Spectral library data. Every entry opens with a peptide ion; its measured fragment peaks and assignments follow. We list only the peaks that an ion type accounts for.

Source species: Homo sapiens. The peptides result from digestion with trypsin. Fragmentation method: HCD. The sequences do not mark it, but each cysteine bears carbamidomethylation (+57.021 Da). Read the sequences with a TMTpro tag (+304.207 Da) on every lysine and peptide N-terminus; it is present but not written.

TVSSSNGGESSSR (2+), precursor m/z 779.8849
157.108 102 y1-H2O
158.092 424 y1-NH3
175.118 711 y1
229.093 70 int. NGG
244.092 176 int. GGE
245.124 284 y2-NH3
262.150 248 y2
305.213 209 whole tag
332.156 189 y3-NH3
349.182 132 y3
358.135 88 int. NGGE
378.266 136 a1
406.261 701 b1
418.203 127 y4-H2O
419.188 162 y4-NH3
436.214 999 y4
477.333 152 a2
487.317 82 b2-H2O
505.329 593 b2
592.361 347 b3
622.276 116 y6
661.380 108 b4-H2O
662.271 77 y7-NH3
679.298 251 y7
679.392 169 b4
748.413 79 b5-H2O
766.422 214 b5
770.877 836 precursor-H2O++
776.313 216 y8-NH3
793.338 250 y8
880.374 259 y9
880.465 185 b6
937.489 119 b7
967.402 409 y10
994.509 131 b8
1037.410 67 y11-NH3
1054.435 775 y11
1095.555 86 a9
1123.551 390 b9
1153.504 672 y12
1210.585 110 b10
1297.615 68 b11
1367.607 183 b12-NH3
Chance of being right: 0.99

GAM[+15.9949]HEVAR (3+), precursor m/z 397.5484
158.092 174 y1-NH3
175.118 428 y1
229.129 150 y2-NH3
246.155 98 y2
305.214 212 whole tag
306.166 278 y5++
345.224 379 y3
362.235 239 b1
376.214 538 precursor-CH4SO+++
405.277 165 a2
433.272 618 b2
474.265 668 y4
516.308 999 b3-CH4SO
580.307 196 b3
611.324 325 y5
694.359 121 y6-CH4SO
Chance of being right: 0.99